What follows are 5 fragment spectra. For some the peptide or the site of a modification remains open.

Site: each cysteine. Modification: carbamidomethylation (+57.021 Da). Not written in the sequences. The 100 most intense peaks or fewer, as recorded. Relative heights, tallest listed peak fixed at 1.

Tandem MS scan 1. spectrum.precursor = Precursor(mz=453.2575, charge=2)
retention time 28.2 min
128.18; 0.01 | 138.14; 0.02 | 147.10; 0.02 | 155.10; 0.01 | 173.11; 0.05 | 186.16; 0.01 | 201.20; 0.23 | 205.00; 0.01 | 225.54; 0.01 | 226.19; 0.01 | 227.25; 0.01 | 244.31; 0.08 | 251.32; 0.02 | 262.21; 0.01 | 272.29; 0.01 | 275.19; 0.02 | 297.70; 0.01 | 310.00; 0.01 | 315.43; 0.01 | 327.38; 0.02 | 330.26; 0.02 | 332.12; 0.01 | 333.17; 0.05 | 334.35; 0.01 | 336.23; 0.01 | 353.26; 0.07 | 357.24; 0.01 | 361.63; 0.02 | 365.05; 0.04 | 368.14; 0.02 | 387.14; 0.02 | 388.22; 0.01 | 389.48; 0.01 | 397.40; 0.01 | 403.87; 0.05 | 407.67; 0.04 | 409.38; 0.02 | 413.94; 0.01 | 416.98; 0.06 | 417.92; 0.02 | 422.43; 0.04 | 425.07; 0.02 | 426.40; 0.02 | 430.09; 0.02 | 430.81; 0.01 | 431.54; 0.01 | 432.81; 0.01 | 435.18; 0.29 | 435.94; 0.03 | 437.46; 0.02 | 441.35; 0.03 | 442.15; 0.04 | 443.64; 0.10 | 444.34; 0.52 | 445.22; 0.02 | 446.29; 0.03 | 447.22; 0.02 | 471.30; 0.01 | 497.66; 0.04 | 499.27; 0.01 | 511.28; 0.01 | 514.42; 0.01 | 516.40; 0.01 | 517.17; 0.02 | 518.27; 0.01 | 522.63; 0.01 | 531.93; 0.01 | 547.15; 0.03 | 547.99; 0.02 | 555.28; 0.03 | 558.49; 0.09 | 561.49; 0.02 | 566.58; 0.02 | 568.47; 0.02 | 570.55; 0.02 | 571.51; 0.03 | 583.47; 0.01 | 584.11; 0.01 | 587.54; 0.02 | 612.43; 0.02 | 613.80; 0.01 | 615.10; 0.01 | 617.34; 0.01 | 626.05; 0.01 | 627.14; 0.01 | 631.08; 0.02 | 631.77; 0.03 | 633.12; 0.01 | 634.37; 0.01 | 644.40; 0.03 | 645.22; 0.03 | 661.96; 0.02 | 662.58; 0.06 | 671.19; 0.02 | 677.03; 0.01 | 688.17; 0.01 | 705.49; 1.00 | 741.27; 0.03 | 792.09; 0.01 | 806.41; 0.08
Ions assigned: 147.10 y1; 244.31 y2; 558.49 y5; 705.49 y6; 353.26 y6^2; 806.41 y7; 403.87 y7^2; 201.20 b2; 435.18 b4; 662.58 b6; 330.26 b3-H2O; 644.40 b6-H2O; 173.11 a2; 444.34 precursor-H2O^2
Sequences that fit:
1. VTFSNLPK	90%
Explained intensity: 62%; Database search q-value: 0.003

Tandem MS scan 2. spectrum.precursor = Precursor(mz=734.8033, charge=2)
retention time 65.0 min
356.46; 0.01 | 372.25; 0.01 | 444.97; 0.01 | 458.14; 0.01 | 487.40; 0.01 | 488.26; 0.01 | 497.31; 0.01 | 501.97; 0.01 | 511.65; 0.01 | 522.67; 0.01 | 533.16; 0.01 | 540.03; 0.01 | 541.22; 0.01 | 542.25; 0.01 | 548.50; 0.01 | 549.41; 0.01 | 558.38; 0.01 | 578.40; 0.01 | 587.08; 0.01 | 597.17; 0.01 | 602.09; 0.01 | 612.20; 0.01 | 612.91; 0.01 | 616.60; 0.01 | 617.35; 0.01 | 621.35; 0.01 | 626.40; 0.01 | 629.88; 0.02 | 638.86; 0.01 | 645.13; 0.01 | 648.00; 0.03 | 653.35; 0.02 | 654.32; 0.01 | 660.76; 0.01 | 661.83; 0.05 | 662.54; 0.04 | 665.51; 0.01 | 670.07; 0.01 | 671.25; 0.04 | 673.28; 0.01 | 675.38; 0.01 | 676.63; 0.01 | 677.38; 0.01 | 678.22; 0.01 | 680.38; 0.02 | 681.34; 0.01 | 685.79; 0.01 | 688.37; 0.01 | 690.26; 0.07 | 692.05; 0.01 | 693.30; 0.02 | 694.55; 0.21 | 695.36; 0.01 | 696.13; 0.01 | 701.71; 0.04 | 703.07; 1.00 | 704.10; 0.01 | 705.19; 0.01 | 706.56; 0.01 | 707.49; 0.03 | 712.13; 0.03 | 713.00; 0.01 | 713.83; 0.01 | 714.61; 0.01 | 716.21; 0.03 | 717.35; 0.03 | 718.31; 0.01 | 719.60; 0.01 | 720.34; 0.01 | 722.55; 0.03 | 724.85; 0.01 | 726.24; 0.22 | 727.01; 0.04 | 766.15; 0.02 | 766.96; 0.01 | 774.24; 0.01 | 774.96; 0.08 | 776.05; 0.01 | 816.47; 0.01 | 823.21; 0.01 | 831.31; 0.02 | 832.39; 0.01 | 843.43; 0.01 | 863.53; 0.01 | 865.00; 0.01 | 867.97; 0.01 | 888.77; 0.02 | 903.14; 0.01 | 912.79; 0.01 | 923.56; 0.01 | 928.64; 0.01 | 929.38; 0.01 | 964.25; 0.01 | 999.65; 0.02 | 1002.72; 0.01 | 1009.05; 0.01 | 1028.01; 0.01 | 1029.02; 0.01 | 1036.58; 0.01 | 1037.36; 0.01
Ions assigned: -
Sequences that fit: no reliable match

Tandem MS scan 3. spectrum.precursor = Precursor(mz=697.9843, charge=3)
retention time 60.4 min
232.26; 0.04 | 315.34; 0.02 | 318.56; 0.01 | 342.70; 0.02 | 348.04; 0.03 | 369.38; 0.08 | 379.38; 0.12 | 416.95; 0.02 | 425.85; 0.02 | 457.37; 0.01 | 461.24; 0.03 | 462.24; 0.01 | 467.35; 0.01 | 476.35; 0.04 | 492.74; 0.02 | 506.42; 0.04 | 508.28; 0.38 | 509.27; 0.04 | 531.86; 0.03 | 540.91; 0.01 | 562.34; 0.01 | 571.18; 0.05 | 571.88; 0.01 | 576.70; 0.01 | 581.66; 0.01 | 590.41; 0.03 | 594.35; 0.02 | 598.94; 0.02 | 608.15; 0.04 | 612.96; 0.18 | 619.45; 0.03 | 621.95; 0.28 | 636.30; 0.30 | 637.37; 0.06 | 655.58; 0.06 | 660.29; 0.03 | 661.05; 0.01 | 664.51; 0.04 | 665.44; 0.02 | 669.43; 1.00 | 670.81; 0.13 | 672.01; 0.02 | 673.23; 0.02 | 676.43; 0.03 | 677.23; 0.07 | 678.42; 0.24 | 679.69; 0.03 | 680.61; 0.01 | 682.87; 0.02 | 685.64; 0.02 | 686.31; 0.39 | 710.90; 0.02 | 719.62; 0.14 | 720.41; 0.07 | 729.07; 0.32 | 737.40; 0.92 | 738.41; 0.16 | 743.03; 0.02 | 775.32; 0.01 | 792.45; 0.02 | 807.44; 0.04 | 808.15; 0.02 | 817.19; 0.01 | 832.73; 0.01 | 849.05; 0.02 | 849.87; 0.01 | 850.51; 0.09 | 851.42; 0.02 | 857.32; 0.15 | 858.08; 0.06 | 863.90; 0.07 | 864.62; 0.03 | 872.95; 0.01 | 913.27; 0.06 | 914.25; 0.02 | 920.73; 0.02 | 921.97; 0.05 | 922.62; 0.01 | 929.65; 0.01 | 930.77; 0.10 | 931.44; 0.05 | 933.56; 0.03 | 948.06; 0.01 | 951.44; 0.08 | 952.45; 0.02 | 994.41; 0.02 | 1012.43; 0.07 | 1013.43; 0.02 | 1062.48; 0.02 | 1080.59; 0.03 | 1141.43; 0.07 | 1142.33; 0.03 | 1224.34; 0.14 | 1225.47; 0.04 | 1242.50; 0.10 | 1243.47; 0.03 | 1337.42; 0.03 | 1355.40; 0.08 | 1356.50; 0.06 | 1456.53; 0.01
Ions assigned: -
Sequences that fit: unassigned

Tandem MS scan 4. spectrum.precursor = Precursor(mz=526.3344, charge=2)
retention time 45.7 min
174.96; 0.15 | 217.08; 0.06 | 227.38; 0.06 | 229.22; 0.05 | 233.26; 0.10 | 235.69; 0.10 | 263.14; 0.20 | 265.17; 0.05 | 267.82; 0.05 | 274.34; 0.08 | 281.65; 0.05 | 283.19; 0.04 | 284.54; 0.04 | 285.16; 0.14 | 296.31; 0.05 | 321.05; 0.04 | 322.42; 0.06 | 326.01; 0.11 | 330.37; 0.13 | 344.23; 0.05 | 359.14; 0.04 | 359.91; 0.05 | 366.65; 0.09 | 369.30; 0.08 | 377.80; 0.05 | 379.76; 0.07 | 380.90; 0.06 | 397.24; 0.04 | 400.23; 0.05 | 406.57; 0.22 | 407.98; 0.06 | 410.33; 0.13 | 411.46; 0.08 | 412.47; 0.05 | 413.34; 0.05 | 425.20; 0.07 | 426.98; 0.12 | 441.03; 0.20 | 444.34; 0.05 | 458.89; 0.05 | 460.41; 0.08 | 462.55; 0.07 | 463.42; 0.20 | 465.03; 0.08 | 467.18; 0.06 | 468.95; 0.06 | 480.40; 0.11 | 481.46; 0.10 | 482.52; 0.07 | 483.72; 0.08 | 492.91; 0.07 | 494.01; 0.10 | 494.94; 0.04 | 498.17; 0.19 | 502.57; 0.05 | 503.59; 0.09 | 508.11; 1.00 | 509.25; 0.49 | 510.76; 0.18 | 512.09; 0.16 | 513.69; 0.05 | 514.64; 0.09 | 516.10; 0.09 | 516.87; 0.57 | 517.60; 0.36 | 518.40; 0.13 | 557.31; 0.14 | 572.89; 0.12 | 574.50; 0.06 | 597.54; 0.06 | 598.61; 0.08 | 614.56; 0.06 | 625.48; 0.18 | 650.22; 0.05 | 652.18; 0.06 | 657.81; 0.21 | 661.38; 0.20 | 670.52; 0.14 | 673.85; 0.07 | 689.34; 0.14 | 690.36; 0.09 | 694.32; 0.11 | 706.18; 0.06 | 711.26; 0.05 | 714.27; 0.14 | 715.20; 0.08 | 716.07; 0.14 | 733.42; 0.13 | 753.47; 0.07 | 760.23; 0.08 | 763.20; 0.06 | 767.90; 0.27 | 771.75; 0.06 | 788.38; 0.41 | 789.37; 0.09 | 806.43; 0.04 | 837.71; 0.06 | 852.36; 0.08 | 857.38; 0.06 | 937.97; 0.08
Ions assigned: 174.96 y1; 359.14 y3; 670.52 y6; 441.03 y8^2; 285.16 b3; 516.87 precursor-H2O^2
Sequences that fit:
1. NGLPVVLAIR	60%

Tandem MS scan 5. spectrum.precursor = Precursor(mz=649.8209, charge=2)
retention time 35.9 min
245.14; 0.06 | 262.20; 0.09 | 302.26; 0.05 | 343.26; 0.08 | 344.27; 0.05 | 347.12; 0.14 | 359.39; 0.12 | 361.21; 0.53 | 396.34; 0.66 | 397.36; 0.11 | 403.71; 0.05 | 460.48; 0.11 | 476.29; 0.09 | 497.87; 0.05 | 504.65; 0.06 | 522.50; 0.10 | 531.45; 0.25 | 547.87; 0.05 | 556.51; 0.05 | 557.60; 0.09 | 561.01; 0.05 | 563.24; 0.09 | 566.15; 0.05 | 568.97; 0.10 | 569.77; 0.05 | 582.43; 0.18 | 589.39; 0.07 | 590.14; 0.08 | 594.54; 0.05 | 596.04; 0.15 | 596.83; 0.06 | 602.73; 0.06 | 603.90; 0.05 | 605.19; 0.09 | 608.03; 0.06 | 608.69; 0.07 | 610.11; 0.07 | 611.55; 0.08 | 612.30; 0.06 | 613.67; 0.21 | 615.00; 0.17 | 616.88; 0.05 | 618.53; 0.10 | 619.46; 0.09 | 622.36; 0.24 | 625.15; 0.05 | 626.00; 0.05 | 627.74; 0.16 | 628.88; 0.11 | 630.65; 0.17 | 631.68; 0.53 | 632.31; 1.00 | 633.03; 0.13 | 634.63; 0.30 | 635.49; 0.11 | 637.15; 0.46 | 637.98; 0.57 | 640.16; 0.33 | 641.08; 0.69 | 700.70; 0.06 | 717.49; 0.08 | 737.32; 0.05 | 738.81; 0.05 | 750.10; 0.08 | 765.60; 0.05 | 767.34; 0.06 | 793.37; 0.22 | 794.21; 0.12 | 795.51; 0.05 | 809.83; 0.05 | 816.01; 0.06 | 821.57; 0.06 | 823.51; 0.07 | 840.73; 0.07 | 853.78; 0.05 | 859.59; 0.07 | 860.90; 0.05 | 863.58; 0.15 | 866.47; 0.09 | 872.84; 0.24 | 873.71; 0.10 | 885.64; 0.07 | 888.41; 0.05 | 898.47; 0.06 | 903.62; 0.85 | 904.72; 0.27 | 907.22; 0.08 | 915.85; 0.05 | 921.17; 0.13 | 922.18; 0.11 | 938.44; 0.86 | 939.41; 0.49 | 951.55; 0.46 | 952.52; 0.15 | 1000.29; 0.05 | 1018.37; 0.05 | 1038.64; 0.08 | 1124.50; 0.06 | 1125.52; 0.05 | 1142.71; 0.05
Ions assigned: -
Sequences that fit: unidentified

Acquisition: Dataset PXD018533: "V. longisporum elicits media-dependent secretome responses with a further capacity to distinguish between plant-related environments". The sample originates from Verticillium longisporum. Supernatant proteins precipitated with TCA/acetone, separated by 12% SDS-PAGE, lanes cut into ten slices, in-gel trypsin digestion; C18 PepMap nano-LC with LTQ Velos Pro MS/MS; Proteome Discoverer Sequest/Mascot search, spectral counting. Conditions of this sample: strain: Vl43; material: culture supernatant (exoproteome); medium: simulated xylem medium; time: 4 days in test medium after 4 days pre-culture. Peptides were generated by digestion with trypsin. MS/MS on LTQ Orbitrap Velos, fragmentation by CID. MS2 resolution: low (0.5 m/z tolerance).